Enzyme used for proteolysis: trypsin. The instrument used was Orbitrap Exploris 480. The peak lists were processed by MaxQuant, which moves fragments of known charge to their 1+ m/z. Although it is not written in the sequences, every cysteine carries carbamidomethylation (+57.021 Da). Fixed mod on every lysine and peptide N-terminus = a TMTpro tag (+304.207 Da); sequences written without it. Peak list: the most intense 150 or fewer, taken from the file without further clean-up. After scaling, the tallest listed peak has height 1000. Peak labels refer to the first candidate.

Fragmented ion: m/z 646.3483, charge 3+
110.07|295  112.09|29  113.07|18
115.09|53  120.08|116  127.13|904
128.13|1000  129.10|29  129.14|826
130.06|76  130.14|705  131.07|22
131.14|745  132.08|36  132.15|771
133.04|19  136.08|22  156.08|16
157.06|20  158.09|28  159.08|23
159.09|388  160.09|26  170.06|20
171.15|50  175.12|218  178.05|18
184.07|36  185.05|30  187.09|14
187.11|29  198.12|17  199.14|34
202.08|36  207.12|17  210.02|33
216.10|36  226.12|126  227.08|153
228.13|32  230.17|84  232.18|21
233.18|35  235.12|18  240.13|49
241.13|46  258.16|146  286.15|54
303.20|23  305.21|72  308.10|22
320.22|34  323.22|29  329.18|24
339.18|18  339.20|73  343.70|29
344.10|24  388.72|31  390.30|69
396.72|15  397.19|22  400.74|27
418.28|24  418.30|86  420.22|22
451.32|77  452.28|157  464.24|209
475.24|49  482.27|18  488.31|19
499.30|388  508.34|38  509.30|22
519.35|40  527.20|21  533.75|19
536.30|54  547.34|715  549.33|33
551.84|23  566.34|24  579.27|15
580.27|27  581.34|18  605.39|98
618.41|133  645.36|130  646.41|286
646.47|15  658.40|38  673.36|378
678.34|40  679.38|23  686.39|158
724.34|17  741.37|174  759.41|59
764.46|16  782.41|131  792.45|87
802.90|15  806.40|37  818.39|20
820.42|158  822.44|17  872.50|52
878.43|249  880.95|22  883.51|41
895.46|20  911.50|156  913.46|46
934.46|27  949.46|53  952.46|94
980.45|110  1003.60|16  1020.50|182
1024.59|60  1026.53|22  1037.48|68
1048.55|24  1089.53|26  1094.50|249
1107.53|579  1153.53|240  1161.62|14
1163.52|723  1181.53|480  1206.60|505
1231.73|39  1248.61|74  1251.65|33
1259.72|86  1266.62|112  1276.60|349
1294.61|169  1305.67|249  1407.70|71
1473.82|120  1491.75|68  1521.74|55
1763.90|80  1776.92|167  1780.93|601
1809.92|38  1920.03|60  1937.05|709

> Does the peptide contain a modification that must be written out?
No, none to report.

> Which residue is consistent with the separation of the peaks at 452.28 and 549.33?
That is a gap of 97.05, so it matches proline (P) (residue mass 97.05).

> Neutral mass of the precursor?
The calculation (m/z − 1.00728) × 3 returns 1936.023 Da.

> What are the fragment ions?
175.12 is y1 +R, 499.30 is y4 +PVQ, 782.41 is y7 +PAD, 913.46 is y8 +M, 1026.53 is y9 +L, 1251.65 is y11 +PQ, 452.28 is b1 +F, 549.33 is b2 +P, 686.39 is b3 +H, 343.70 is b3^2, 911.50 is b5 +PQ, 1024.59 is b6 +L, 158.09 is y1-NH3, 286.15 is y2-NH3, 482.27 is y4-NH3, 658.40 is a3, 883.51 is a5, 110.07 is immonium H, 112.09 is immonium R-NH3, 120.08 is immonium F, 305.21 is whole tag, 127.13 is reporter ion, 128.13 is reporter ion, 129.14 is reporter ion, 130.14 is reporter ion, 131.14 is reporter ion, 132.15 is reporter ion

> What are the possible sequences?
FPHPQLMPADPVQR, 0.99

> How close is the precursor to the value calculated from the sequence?
The theoretical value, m/z 646.3511, yields a relative error of -4.3 ppm.

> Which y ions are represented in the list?
y1, y4, y7, y8, y9 and y11.